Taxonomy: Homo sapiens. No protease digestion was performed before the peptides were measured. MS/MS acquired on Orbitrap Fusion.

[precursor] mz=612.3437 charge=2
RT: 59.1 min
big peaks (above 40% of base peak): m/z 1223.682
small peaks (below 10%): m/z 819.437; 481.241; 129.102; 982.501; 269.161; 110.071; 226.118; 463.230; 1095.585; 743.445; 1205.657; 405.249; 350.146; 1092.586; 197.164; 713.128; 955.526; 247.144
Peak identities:
269.161,y2
481.241,y4
819.437,y7
982.501,y8
1095.585,y9
405.249,b3
743.445,b6
955.526,b8
1092.586,b9
463.230,y4-18
1223.682,prec
350.146,PDH internal
110.071,Imm-H
Peptide: KIYPQIPDHL (0.99)
Mods: none | Calculated monoisotopic mass: 1222.6710 Da | Bond coverage: 6 of 9